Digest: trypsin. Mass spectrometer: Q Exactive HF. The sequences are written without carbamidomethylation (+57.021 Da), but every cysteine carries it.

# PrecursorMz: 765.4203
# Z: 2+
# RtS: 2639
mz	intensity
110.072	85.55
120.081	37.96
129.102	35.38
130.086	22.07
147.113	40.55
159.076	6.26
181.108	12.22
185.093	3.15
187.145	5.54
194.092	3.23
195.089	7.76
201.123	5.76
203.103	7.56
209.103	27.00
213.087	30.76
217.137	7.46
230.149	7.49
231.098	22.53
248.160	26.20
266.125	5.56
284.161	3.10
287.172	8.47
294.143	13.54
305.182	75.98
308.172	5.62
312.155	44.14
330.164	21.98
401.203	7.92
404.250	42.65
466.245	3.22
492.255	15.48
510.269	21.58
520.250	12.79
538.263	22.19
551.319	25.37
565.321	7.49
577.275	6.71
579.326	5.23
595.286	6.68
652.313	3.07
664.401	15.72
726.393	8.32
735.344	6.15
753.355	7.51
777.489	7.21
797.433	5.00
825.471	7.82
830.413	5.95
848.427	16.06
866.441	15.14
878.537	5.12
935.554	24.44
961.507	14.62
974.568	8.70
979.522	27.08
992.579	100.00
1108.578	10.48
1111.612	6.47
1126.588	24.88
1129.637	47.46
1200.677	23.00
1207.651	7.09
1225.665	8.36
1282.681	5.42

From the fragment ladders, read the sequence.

The precursor, m/z 765.4203 with charge state 2+, has neutral mass 1528.826 Da.

From the C-terminus, the y series, with water plus one proton (19.018) as its origin:
y1 147.113: +128.095 = K
y2 248.160: +101.047 = T
y3 305.182: +57.022 = G
y4 404.250: +99.068 = V
y5 551.319: +147.069 = F
y6 664.401: +113.082 = L/I
y7 777.489: +113.088 = L/I
y8 878.537: +101.048 = T
y9 935.554: +57.017 = G
y10 992.579: +57.025 = G
y11 1129.637: +137.058 = H
y12 1200.677: +71.040 = A
From the final y ion to the whole peptide (MH+): 329.16 = an unresolved gap

b series read N-terminus first; origin at a proton (1.007):
b2 231.098: +230.091 = a gap that may be E + T, or M + V (this step gives no order)
b3 330.164: +99.066 = V
b4 401.203: +71.039 = A
b5 538.263: +137.060 = H
b6 595.286: +57.023 = G
b7 652.313: +57.027 = G
b8 753.355: +101.042 = T
b9 866.441: +113.086 = L/I
b10 979.522: +113.081 = L/I
b11 1126.588: +147.066 = F
b12 1225.665: +99.077 = V
b13 1282.681: +57.016 = G
MH+ - H2O - last b ion: 229.14 = a gap that may be K + T (this step gives no order)

Sequence with mass gaps: [gap 230.091]VAHGGTLLFVGTK. L = Leu or Ile.

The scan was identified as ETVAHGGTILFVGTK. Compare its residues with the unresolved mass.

230.091 = ET (calculated 230.090)
The whole peptide comes to 1528.825 Da, against 1528.826 measured.

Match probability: 0.99
Peak assignments:
147.113	y1
248.160	y2
305.182	y3
404.250	y4
551.319	y5
664.401	y6
777.489	y7
878.537	y8
935.554	y9
992.579	y10
1129.637	y11
565.321	y11++
1200.677	y12
231.098	b2
330.164	b3
401.203	b4
538.263	b5
595.286	b6
652.313	b7
753.355	b8
866.441	b9
979.522	b10
1126.588	b11
1225.665	b12
1282.681	b13
129.102	y1-H2O
130.086	y1-NH3
230.149	y2-H2O
287.172	y3-H2O
974.568	y10-H2O
213.087	b2-H2O
312.155	b3-H2O
520.250	b5-H2O
577.275	b6-H2O
735.344	b8-H2O
848.427	b9-H2O
961.507	b10-H2O
1108.578	b11-H2O
1207.651	b12-H2O
203.103	a2
510.269	a5
159.076	internal GT
181.108	internal AH-CO
195.089	internal HG
201.123	internal TV
209.103	internal AH
266.125	internal AHG
308.172	internal VAH
110.072	immonium H
120.081	immonium F